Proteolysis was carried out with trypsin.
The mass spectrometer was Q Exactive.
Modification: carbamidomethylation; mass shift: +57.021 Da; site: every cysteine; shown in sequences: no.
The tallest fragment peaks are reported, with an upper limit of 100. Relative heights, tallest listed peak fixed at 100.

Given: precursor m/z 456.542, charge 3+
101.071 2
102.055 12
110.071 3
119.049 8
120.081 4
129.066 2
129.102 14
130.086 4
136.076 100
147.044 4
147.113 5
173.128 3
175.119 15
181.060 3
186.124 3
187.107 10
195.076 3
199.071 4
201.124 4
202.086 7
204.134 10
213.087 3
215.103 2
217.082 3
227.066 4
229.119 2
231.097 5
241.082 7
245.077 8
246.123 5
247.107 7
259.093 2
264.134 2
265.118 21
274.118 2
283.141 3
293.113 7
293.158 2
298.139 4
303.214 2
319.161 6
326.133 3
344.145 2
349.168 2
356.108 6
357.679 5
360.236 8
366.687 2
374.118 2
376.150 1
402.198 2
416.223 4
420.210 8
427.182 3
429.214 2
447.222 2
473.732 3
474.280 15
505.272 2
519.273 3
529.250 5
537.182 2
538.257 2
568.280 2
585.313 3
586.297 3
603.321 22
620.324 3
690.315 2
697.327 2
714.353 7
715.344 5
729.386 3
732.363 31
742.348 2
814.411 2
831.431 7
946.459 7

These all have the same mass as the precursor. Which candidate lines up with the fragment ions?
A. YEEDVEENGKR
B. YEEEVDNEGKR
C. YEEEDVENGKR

YEEDVEENGKR, labeled A.

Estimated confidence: near certain
Identified fragments: {"E immonium": 102.055, "Y immonium": 136.076, "y1+": 175.119, "int GK": 186.124, "int DV-CO": 187.107, "int VE-CO": 201.124, "int DV": 215.103, "int ED-CO": 217.082, "int ED-H2O": 227.066, "int VE": 229.119, "int EE-CO": 231.097, "int EE-H2O": 241.082, "int ED": 245.077, "int EE": 259.093, "a2+": 265.118, "b2+": 293.113, "y5-H2O++": 293.158, "y2+": 303.214, "int EDV-H2O": 326.133, "int EDV": 344.145, "int EED-H2O": 356.108, "y6-H2O++": 357.679, "y3+": 360.236, "y6++": 366.687, "int EED": 374.118, "y7++": 416.223, "y8++": 473.732, "y4+": 474.280, "y9-H2O++": 529.250, "b4+": 537.182, "y9++": 538.257, "y5-H2O+": 585.313, "y5-NH3+": 586.297, "y5+": 603.321, "y6-H2O+": 714.353, "y6-NH3+": 715.344, "y6+": 732.363, "y7-NH3+": 814.411, "y7+": 831.431, "y8+": 946.459}